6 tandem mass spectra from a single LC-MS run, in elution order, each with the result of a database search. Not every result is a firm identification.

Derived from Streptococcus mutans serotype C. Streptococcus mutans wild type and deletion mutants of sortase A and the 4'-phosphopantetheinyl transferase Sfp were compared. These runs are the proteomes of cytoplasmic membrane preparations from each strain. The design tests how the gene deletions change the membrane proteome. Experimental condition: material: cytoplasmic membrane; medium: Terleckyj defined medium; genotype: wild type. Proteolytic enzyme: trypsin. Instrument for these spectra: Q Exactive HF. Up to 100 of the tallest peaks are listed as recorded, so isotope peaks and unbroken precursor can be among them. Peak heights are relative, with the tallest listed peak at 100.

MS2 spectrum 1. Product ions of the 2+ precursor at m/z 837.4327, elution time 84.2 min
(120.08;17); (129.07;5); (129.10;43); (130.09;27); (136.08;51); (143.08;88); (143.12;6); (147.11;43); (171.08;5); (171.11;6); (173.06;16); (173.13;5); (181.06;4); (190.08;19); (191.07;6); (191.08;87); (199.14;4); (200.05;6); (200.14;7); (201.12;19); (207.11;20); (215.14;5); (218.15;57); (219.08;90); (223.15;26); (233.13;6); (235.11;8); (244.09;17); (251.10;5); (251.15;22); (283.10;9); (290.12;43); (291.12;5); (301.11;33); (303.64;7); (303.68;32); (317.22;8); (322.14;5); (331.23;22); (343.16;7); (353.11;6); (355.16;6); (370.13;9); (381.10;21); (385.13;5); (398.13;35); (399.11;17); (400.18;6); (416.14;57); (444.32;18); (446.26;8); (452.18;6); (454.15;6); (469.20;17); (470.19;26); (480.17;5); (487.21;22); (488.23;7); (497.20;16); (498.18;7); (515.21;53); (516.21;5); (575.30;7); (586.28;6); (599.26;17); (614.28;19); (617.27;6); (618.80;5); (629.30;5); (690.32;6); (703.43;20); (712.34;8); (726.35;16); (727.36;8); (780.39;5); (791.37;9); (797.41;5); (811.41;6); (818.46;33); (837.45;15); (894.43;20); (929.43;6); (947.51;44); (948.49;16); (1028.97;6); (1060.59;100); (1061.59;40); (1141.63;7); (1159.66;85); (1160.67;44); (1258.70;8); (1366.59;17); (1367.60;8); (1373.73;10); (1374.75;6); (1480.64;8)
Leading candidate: N(deam)GQDVVLEDGTTIIAK (very likely, 95%)
Labelled peaks:
| m/z | ion |
|---|---|
| 129.10 | y(1)-H2O+ |
| 130.09 | y(1)-NH3+ |
| 147.11 | y(1)+ |
| 173.06 | b(2)+ |
| 199.14 | internal-VV |
| 200.14 | y(2)-H2O+ |
| 201.12 | y(2)-NH3+ |
| 215.14 | internal-TI |
| 218.15 | y(2)+ |
| 244.09 | internal-QD |
| 283.10 | b(3)-H2O+ |
| 301.11 | b(3)+ |
| 331.23 | y(3)+ |
| 343.16 | internal-QDV |
| 398.13 | b(4)-H2O+ |
| 399.11 | b(4)-NH3+ |
| 400.18 | internal-GQDV |
| 416.14 | b(4)+ |
| 444.32 | y(4)+ |
| 487.21 | a(5)+ |
| 497.20 | b(5)-H2O+ |
| 498.18 | b(5)-NH3+ |
| 515.21 | b(5)+ |
| 516.21 | b(5)+ M+1 |
| 586.28 | a(6)+ |
| 614.28 | b(6)+ |
| 703.43 | y(7)+ |
| 727.36 | b(7)+ |
| 818.46 | y(8)+ |
| 947.51 | y(9)+ |
| 1060.59 | y(10)+ |
| 1061.59 | y(10)+ M+1 |
| 1141.63 | y(11)-H2O+ |
| 1159.66 | y(11)+ |
| 1160.67 | y(11)+ M+1 |

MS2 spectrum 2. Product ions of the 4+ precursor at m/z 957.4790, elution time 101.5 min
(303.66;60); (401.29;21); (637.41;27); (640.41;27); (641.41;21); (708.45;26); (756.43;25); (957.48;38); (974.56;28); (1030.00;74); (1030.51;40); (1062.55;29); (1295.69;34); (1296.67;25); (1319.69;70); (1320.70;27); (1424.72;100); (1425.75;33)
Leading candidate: VM(ox)LNALHAAQNSQNFIYN(deam)GAEVETDGNSLAHVILR (toss-up, 45%); VM(ox)LNALHAAQNSQNFIYNGAEVETDGN(deam)SLAHVILR (long shot, 5%)
These differ only in where the modification sits.
Labelled peaks (best match):
| m/z | ion |
|---|---|
| 401.29 | y(3)+ |
| 637.41 | y(5)+ |
| 708.45 | y(6)+ |
| 1030.00 | y(19)++ |
| 1030.51 | y(19)++ M+1 |
| 1295.69 | y(12)+ |
| 1424.72 | y(13)+ |

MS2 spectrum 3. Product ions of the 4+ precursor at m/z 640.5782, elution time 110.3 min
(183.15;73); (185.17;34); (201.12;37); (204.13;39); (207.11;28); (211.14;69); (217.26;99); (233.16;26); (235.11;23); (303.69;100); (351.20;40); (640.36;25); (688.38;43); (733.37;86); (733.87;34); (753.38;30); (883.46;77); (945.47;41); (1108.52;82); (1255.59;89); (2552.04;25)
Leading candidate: FKQVNAYATAPLFYSVGDTLFGK with a sodium ion in place of a proton (+21.982 Da); the site is not settled (toss-up, 40%)
Labelled peaks:
| m/z | ion |
|---|---|
| 183.15 | internal-PL-CO |
| 204.13 | y(2)+ |
| 207.11 | internal-AY-CO |
| 211.14 | internal-PL |
| 235.11 | internal-AY |
| 351.20 | y(3)+ |
| 688.38 | b(6)+ |
| 733.37 | y(13)++ |
| 733.87 | y(13)++ M+1 |
| 945.47 | y(9)+ |
| 1108.52 | y(10)+ |
| 1255.59 | y(11)+ |

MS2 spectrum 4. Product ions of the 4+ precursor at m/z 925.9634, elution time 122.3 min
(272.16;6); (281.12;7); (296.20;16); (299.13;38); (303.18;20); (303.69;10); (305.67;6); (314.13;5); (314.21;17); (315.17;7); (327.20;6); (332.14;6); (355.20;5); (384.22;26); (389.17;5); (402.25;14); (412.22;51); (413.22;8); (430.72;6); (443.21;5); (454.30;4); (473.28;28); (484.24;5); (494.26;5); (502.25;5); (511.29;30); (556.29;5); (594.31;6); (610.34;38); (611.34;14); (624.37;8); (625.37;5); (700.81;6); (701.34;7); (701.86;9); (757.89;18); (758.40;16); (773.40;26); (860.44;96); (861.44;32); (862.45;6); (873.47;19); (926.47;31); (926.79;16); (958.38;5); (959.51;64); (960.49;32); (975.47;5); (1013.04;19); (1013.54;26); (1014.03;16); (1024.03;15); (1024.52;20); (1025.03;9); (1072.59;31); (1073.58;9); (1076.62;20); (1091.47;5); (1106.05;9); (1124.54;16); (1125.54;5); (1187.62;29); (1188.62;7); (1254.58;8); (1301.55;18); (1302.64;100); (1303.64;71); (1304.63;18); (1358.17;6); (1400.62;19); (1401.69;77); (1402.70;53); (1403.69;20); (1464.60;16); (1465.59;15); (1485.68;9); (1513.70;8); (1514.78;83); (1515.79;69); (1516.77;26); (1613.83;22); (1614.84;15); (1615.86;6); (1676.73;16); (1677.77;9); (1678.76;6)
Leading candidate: VITETGLTTADEM(ox)LYPSNLVLVDDLVSYHAVGAR + a sodium ion in place of a proton (+21.982 Da) (site open) (very likely, 90%)
Labelled peaks:
| m/z | ion |
|---|---|
| 272.16 | internal-TGL |
| 281.12 | internal-PSN-H2O |
| 296.20 | b(3)-H2O+ |
| 299.13 | internal-PSN |
| 303.18 | y(3)+ |
| 305.67 | y(6)++ |
| 314.13 | internal-TET-H2O |
| 314.21 | b(3)+ |
| 315.17 | internal-SNL |
| 327.20 | internal-NLV |
| 332.14 | internal-TET |
| 402.25 | y(4)+ |
| 412.22 | internal-PSNL |
| 413.22 | internal-PSNL M+1 |
| 430.72 | y(8)++ |
| 443.21 | internal-LVDD |
| 473.28 | y(5)+ |
| 511.29 | internal-PSNLV |
| 594.31 | y(11)++ |
| 610.34 | y(6)+ |
| 611.34 | y(6)+ M+1 |
| 624.37 | internal-PSNLVL |
| 625.37 | internal-PSNLVL M+1 |
| 757.89 | y(14)++ |
| 758.40 | y(14)++ M+1 |
| 773.40 | y(7)+ |
| 860.44 | y(8)+ |
| 861.44 | y(8)+ M+1 |
| 959.51 | y(9)+ |
| 1013.04 | y(19)++ |
| 1013.54 | y(19)++ M+1 |
| 1014.03 | y(19)++ M+2 |
| 1072.59 | y(10)+ |
| 1124.54 | b(11)+ |
| 1125.54 | b(11)+ M+1 |
| 1187.62 | y(11)+ |
| 1188.62 | y(11)+ M+1 |
| 1302.64 | y(12)+ |
| 1303.64 | y(12)+ M+1 |
| 1400.62 | b(13)+ |
| 1401.69 | y(13)+ |
| 1402.70 | y(13)+ M+1 |
| 1485.68 | y(27)-NH3++ |
| 1513.70 | b(14)+ |
| 1514.78 | y(14)+ |
| 1515.79 | y(14)+ M+1 |

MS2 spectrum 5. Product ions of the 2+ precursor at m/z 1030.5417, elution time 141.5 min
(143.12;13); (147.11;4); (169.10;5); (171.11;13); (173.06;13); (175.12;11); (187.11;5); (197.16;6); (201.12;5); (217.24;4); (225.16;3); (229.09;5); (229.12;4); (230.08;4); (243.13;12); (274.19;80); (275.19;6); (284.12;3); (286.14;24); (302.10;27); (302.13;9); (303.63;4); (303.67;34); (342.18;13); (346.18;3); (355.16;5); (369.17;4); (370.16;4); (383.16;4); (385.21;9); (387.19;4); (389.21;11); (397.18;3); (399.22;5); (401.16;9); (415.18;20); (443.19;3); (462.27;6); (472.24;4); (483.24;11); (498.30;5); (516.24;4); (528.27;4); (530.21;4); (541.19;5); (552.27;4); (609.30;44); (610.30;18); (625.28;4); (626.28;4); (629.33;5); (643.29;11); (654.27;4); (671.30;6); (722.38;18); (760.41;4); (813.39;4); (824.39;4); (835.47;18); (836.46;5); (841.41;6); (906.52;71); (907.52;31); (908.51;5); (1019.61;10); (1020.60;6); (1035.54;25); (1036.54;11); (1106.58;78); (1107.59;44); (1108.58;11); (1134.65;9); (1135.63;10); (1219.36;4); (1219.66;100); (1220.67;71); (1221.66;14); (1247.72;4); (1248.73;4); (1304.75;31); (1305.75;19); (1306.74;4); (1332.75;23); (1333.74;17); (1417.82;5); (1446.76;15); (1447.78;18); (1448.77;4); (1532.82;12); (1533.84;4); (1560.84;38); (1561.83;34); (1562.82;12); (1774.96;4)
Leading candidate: AVDN(deam)VNNIIAEALIGYDVR (near certain, 98%)
Labelled peaks:
| m/z | ion |
|---|---|
| 143.12 | a(2)+ |
| 171.11 | b(2)+ |
| 175.12 | y(1)+ |
| 229.09 | internal-NN |
| 274.19 | y(2)+ |
| 275.19 | y(2)+ M+1 |
| 286.14 | b(3)+ |
| 342.18 | internal-NNI |
| 383.16 | b(4)-H2O+ |
| 385.21 | internal-IAEA |
| 389.21 | y(3)+ |
| 401.16 | b(4)+ |
| 443.19 | internal-N(deam)VNN |
| 552.27 | y(4)+ |
| 609.30 | y(5)+ |
| 610.30 | y(5)+ M+1 |
| 722.38 | y(6)+ |
| 824.39 | b(8)-NH3+ |
| 835.47 | y(7)+ |
| 841.41 | b(8)+ |
| 906.52 | y(8)+ |
| 907.52 | y(8)+ M+1 |
| 1035.54 | y(9)+ |
| 1036.54 | y(9)+ M+1 |
| 1106.58 | y(10)+ |
| 1107.59 | y(10)+ M+1 |
| 1219.66 | y(11)+ |
| 1220.67 | y(11)+ M+1 |
| 1332.75 | y(12)+ |
| 1560.84 | y(14)+ |
| 1561.83 | y(14)+ M+1 |

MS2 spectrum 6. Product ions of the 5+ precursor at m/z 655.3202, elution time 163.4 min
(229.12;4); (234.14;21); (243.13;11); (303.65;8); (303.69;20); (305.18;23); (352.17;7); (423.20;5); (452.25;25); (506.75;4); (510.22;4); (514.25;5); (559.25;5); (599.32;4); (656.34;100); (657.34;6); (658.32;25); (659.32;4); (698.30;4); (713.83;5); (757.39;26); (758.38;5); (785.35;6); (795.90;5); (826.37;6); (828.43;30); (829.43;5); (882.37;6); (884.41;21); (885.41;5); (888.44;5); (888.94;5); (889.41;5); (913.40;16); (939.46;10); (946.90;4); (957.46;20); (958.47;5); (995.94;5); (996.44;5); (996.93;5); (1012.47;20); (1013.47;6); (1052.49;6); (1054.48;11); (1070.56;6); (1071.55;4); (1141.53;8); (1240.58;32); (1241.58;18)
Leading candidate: VSAERDPEQIDWAADGVEIVLEATGFFASK with a sodium ion in place of a proton (+21.982 Da); the site is not settled (very likely, 90%)
Labelled peaks:
| m/z | ion |
|---|---|
| 229.12 | internal-ID |
| 234.14 | y(2)+ |
| 243.13 | internal-EI |
| 305.18 | y(3)+ |
| 352.17 | internal-GFF |
| 423.20 | internal-GFFA |
| 452.25 | y(4)+ |
| 506.75 | b(9)++ |
| 599.32 | y(5)+ |
| 658.32 | b(6)+ |
| 713.83 | b(12)++ |
| 757.39 | y(7)+ |
| 828.43 | y(8)+ |
| 829.43 | y(8)+ M+1 |
| 884.41 | b(8)+ |
| 885.41 | b(8)+ M+1 |
| 888.44 | y(17)++ |
| 888.94 | y(17)++ M+1 |
| 939.46 | y(9)-H2O+ |
| 957.46 | y(9)+ |
| 995.94 | b(18)++ |
| 996.44 | b(18)++ M+1 |
| 1012.47 | b(9)+ |
| 1013.47 | b(9)+ M+1 |
| 1052.49 | b(19)++ |
| 1070.56 | y(10)+ |
| 1071.55 | y(10)+ M+1 |
| 1240.58 | b(11)+ |
| 1241.58 | b(11)+ M+1 |